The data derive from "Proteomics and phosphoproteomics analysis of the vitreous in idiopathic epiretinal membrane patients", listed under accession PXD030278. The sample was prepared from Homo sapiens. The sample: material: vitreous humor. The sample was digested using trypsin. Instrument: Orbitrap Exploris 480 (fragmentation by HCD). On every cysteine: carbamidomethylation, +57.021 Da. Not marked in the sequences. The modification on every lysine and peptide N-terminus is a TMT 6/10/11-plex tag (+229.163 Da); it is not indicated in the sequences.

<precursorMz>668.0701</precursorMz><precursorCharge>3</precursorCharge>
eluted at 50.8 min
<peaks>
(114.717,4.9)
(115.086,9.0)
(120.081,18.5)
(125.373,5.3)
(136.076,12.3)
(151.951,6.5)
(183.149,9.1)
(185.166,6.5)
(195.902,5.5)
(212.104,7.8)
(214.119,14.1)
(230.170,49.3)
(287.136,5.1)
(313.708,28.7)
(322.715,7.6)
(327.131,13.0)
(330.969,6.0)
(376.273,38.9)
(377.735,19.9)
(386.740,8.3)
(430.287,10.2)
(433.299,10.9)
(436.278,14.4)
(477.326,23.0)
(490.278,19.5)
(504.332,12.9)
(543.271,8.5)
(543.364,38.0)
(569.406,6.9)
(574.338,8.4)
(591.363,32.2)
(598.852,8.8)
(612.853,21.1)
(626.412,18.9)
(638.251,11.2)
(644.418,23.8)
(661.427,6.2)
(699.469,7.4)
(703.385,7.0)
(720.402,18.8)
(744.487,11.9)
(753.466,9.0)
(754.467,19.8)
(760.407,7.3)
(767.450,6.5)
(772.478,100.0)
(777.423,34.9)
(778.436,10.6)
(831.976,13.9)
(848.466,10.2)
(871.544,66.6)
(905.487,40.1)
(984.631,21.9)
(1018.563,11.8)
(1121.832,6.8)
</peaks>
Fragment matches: 376.273 -> y1; 477.326 -> y2; 591.363 -> y3; 720.402 -> y4; 777.423 -> y5; 848.466 -> y6; 905.487 -> y7; 1018.563 -> y8; 430.287 -> b2; 543.364 -> b3; 644.418 -> b4; 772.478 -> b5; 871.544 -> b6; 984.631 -> b7; 574.338 -> y3-NH3; 703.385 -> y4-NH3; 760.407 -> y5-NH3; 778.436 -> y13-NH3^2+; 626.412 -> b4-H2O; 754.467 -> b5-H2O; 230.170 -> whole tag
Best candidate: SLLTQVLLGAGENTK
Conf.: very strong, 99%
Competing matches: n/a
Matched intensity: 62%
Protein: Plasma protease C1 inhibitor (SERPING1, P05155)
Species: Homo sapiens
Peptide ends: one end was not made by the enzyme